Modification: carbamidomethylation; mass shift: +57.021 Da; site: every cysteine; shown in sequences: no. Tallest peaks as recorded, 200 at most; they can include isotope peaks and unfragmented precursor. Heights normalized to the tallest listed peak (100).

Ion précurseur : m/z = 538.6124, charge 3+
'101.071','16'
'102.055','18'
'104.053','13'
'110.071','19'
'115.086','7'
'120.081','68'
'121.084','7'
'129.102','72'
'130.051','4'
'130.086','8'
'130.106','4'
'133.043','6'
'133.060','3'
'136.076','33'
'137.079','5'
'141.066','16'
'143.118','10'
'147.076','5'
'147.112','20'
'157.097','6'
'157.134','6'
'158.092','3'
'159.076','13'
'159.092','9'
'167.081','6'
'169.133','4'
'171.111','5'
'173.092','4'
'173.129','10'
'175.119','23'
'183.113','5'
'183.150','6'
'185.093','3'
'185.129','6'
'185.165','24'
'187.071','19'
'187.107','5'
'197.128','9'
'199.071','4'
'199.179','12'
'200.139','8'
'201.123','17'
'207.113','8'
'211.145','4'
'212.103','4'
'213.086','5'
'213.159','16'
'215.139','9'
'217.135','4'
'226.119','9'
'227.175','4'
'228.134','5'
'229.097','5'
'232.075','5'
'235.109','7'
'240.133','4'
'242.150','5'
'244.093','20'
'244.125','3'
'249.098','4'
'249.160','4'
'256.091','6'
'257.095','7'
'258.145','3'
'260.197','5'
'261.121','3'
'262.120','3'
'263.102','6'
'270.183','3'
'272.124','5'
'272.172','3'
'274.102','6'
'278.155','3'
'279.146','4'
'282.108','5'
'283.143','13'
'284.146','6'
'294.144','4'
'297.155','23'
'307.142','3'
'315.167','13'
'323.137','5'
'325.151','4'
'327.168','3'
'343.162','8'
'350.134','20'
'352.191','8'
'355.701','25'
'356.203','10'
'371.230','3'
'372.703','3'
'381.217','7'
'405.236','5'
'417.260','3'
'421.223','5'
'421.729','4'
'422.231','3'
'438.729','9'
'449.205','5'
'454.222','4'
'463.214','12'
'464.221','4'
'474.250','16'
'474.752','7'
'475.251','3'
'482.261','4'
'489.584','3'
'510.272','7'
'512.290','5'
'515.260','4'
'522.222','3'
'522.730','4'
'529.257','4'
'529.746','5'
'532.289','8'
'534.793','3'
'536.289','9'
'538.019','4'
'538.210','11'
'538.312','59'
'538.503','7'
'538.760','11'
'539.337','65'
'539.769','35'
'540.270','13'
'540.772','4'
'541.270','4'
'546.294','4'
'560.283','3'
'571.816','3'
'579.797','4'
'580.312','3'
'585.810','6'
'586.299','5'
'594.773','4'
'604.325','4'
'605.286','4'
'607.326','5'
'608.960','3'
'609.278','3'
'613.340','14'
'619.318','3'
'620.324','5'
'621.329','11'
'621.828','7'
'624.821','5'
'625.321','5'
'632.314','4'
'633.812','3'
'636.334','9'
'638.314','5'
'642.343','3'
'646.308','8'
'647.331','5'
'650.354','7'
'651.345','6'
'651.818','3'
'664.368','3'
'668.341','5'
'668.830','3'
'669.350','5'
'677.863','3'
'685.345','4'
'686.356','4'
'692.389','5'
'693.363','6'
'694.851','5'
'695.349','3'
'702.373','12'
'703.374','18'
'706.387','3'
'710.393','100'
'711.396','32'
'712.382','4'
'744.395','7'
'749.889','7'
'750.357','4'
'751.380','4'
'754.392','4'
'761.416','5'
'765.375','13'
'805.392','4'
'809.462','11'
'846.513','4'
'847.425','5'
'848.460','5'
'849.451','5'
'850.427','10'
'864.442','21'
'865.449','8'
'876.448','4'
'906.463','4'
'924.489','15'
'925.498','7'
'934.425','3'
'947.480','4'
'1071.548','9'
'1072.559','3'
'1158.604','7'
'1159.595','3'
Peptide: ADGVLSFDVPTSLHR, 99%
Modified residues: none
Precursor error: -3.4 ppm
Matched intensity: 28%
Bonds covered: 11 of 14
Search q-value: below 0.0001
Residues whose order the peaks leave open: A1-D2, S12-H14
Ions assigned:
  110.07 imm(H)
  120.08 imm(F)
  121.08 imm(F) isotope
  158.09 y1-NH3
  159.08 a2
  175.12 y1
  187.07 b2
  244.09 b3
  270.18 internal GVL
  272.12 internal DGV
  315.17 a4
  325.15 b4-H2O
  343.16 b4
  350.13 internal SFD
  355.70 y6++
  356.20 y6++ isotope
  405.24 y7++
  449.21 internal SFDV
  512.29 y4
  536.29 y9++
  579.80 y10++
  613.34 y5
  636.33 y11++
  692.39 y6-H2O
  693.36 y6-NH3
  710.39 y6
  711.40 y6 isotope
  809.46 y7
  924.49 y8
  925.50 y8 isotope
  1071.55 y9
  1072.56 y9 isotope
  1158.60 y10

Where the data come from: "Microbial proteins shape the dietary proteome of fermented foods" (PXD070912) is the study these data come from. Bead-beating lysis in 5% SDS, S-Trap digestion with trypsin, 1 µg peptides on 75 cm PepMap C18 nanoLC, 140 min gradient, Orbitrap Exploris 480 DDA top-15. Experimental condition: material: tempeh; extract: SDS lysate, S-Trap tryptic peptides. Proteolysis was carried out with trypsin. The peptide ions were fragmented by HCD; the mass spectrometer was Orbitrap Exploris 480.